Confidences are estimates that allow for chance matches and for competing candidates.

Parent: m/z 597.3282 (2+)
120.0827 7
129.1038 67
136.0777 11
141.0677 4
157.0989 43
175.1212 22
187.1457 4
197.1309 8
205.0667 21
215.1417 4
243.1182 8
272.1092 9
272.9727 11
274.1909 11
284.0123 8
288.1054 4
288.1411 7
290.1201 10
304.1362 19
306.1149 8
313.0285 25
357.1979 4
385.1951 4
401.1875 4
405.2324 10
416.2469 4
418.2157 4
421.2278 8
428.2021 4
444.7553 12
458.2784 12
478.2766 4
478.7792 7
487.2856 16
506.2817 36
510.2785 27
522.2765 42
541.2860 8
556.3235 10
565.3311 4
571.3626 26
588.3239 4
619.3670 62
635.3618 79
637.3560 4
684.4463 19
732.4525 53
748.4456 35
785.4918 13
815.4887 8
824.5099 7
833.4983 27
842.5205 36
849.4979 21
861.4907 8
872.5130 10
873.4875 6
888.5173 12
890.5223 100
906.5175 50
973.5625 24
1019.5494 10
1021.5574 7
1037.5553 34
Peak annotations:
129.10	a2
157.10	b2
175.12	y1
187.15	int(TI-CO)
197.13	int(TI-H2O)
215.14	int(TI)
272.11	int(MGT-H2O)
274.19	y2
288.14	b3
290.12	int(MGT)
416.25	y7-H2O++
421.23	y3
428.20	b5-H2O
444.76	y8-H2O++
458.28	y4-CH4SO
510.28	y9-H2O++
522.28	y4
541.29	b6-H2O
565.33	p-CH4SO++
571.36	y5-CH4SO
588.32	p-H2O++
635.36	y5
684.45	y6-CH4SO
748.45	y6
785.49	y7-CH4SO
842.52	y8-CH4SO
849.50	y7
906.52	y8
973.56	y9-CH4SO
1019.55	y9-H2O
1037.56	y9
Ranked matches:
  GVMGTILTM[Oxidation]VR | 75%
  GVM[Oxidation]GTILTMVR | 25%
Positional isomers that this scan does not fully resolve.
Observed mass: 1192.642 Da

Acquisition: Source organism: Homo sapiens. The digestion used trypsin. For these spectra the fragmentation method was HCD.